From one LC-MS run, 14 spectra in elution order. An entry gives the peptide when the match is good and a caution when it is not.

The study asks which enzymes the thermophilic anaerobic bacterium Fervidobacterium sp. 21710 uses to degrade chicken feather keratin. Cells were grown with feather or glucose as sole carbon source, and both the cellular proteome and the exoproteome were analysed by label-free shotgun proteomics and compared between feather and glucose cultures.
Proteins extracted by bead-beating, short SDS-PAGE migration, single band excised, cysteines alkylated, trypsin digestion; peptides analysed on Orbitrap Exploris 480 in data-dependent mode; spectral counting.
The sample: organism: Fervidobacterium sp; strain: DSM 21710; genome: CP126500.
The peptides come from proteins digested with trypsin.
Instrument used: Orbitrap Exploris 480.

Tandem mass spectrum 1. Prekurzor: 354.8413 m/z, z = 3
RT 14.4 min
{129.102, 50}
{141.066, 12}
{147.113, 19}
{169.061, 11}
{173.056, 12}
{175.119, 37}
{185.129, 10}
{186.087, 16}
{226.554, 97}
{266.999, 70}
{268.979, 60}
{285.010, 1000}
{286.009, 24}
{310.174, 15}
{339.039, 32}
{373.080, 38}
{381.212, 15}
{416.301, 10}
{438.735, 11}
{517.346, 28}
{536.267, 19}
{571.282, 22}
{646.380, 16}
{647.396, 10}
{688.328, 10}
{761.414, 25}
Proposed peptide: unassigned

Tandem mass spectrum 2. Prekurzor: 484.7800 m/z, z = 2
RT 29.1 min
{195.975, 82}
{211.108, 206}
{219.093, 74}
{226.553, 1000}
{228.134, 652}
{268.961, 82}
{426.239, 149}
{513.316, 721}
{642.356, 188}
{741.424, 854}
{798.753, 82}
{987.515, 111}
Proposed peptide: VQVEPIAGR
P(correct): 90%
Other contenders: -
Bonds covered: 3 of 8
What each peak is: y5 513.32, y6 +E 642.36, y7 +V 741.42, b2 +VQ 228.13, y8-H2O^2+ 426.24, b2-NH3 211.11

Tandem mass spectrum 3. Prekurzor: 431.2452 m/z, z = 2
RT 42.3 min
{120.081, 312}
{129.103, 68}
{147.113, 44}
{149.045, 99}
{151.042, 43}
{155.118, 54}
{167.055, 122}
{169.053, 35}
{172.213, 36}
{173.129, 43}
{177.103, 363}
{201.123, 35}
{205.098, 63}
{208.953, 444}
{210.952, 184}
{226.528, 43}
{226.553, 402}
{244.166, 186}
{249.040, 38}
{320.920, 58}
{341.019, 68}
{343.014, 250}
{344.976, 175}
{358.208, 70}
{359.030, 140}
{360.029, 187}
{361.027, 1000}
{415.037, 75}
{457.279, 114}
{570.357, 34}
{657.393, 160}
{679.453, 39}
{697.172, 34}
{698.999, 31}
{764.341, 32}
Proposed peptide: unidentified

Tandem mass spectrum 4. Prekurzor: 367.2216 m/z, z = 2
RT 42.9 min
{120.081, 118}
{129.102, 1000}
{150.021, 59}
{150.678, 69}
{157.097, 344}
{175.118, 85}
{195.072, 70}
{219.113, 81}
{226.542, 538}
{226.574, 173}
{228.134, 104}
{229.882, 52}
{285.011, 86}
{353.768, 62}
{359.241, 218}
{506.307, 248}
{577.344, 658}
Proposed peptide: GVAFLAR
P(correct): 70%
Other contenders: -
What each peak is: y1 +R 175.12, y3 +LA 359.24, y4 +F 506.31, y5 +A 577.34, b2 +GV 157.10, b3 +A 228.13, a2 129.10, int AF 219.11, imm F 120.08

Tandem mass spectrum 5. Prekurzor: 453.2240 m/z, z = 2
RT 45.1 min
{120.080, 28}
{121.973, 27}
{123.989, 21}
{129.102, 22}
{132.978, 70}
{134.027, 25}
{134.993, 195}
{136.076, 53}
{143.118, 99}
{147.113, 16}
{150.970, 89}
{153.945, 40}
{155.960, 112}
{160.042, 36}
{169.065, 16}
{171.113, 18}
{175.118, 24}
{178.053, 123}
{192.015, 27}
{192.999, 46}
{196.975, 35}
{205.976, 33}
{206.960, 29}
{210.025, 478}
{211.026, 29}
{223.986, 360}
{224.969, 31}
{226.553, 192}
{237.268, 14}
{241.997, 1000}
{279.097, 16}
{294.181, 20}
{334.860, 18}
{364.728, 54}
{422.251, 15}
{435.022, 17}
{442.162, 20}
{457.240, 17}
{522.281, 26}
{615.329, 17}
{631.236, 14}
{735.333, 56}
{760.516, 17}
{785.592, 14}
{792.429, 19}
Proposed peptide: AVDYYFK
P(correct): 25%
Other contenders: -
What each peak is: y1 +K 147.11, y2 +F 294.18, y3 +Y 457.24, y5 +DY 735.33, b2 +AV 171.11, y1-H2O 129.10, a2 143.12, imm F 120.08, imm Y 136.08

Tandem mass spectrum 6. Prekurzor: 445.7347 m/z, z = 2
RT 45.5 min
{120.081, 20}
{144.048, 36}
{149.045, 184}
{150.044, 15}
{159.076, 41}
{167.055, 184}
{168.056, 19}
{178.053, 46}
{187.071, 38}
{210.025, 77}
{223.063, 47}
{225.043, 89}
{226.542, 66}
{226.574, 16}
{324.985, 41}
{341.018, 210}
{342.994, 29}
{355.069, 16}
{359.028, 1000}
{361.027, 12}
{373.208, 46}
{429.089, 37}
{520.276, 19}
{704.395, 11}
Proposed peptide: DAALFPEK
P(correct): 90%
Other contenders: -
Bonds covered: 3 of 7
What each peak is: y3 +PEK 373.21, y4 +F 520.28, y6 +AL 704.40, b2 +DA 187.07, a2 159.08, imm F 120.08

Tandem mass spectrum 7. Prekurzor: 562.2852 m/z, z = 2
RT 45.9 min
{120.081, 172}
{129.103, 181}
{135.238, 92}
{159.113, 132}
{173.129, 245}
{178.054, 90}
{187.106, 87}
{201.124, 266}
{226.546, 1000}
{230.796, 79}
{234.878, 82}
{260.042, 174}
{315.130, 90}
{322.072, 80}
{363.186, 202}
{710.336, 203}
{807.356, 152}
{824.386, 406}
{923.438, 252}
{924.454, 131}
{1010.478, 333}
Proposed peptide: LSVNEGFTEK
P(correct): 90%
Other contenders: -
Bonds covered: 4 of 9
What each peak is: y6 710.34, y7 +N 824.39, y8 +V 923.44, y9 +S 1010.48, b2 +LS 201.12, y1-H2O 129.10, y7-NH3 807.36, a2 173.13, imm F 120.08

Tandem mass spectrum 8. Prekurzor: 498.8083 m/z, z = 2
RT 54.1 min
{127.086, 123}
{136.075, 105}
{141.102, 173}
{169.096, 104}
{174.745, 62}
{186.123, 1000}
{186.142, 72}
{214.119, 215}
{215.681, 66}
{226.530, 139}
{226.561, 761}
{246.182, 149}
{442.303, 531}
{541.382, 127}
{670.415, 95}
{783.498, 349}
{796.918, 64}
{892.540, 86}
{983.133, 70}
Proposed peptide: no reliable match

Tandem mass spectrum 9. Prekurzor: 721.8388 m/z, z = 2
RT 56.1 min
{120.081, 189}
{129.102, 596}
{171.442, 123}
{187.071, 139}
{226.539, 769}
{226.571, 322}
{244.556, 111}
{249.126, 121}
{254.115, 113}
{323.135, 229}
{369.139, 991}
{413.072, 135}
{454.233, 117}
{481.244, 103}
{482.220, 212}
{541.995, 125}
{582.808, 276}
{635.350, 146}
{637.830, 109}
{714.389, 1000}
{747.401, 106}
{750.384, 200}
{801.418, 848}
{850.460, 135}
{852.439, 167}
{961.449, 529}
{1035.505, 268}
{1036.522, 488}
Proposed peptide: (-17.03)-QAADLC(+57.02)SPSLNQR
P(correct): 90%
Other contenders: -
Bonds covered: 5 of 12
What each peak is: y6 714.39, y7 +S 801.42, y8 +C(+57.02) 961.45, b3 +(-17.03)-QAA 254.12, b4 +D 369.14, b5 +L 482.22, int AD 187.07

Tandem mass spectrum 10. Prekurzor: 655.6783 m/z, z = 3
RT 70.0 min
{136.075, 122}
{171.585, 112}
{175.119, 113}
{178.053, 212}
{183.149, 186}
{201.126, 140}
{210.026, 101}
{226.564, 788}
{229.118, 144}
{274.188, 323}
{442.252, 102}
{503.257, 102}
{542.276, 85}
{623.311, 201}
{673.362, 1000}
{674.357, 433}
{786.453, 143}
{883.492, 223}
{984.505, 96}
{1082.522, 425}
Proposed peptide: LDVSAHPFTNPIGLNDVR
P(correct): 90%
Other contenders: -
Bonds covered: 8 of 17
What each peak is: y1 +R 175.12, y2 +V 274.19, y4 +ND 503.26, y6 +GL 673.36, y7 +I 786.45, y8 +P 883.49, y8^2+ 442.25, b2 +LD 229.12, b6 623.31, b10 1082.52, a2 201.13

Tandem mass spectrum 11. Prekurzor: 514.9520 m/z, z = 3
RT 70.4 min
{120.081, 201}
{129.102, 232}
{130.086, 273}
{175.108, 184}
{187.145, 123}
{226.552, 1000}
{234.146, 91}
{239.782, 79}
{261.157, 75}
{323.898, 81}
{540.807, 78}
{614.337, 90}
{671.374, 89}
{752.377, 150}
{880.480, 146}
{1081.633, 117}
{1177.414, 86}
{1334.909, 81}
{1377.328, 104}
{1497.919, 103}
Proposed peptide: TTIFTVKLEEFSK
P(correct): 90%
Other contenders: -
Bonds covered: 4 of 12
What each peak is: y2 +SK 234.15, y7 880.48, y9^2+ +TV 540.81, y10^2+ +F 614.34, y1-H2O 129.10, y1-NH3 130.09, a2 175.11, imm F 120.08

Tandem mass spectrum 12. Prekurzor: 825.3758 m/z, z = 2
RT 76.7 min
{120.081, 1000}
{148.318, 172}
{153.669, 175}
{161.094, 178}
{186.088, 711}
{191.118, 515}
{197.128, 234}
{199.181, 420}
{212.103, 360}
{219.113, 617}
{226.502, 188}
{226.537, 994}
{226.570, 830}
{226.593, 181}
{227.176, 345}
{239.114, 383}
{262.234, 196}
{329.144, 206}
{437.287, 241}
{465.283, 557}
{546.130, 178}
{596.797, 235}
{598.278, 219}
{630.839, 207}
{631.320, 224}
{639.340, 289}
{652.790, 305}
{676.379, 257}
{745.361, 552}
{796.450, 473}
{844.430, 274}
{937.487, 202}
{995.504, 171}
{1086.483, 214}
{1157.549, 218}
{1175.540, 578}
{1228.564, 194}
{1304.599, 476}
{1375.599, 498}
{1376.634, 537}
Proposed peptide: no peptide assigned

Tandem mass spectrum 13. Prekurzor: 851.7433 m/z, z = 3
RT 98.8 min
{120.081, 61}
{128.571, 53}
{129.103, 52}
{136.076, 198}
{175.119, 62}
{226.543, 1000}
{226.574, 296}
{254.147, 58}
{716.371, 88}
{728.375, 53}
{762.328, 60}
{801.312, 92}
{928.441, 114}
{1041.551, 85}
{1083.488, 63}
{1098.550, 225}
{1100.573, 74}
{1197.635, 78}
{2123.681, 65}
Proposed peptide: ATVFTDVEQDYSVGLSNYFIER
P(correct): 60%
Other contenders: -
What each peak is: y1 +R 175.12, y7 928.44, y8 +L 1041.55, y9 +G 1098.55, y10 +V 1197.64, b3-H2O 254.15, b7-H2O 716.37, imm F 120.08, imm Y 136.08

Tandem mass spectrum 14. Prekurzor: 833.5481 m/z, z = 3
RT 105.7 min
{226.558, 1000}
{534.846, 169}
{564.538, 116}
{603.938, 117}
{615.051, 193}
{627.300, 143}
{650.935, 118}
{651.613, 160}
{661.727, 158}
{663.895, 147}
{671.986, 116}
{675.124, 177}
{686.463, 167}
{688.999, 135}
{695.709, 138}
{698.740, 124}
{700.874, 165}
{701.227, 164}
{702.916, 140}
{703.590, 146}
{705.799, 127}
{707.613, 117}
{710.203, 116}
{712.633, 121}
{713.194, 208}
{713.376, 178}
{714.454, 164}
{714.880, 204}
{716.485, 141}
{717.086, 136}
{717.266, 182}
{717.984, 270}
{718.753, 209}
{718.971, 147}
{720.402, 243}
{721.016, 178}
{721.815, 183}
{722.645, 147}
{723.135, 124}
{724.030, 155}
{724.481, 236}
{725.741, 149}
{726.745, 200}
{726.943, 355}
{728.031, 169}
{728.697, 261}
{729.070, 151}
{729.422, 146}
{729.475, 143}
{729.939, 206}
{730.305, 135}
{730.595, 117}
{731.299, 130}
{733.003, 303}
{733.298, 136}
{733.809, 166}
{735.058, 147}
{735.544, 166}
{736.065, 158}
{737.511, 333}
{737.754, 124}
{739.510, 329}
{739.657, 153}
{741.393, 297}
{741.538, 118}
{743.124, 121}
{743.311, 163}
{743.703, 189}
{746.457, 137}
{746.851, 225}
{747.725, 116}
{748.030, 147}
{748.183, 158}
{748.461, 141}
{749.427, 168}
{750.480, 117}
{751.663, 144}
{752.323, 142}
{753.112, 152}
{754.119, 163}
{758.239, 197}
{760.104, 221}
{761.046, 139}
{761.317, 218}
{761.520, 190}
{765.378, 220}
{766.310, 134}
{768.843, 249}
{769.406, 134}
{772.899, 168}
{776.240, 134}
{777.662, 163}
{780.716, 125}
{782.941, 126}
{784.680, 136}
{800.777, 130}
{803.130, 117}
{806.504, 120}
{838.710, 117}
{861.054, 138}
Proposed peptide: unassigned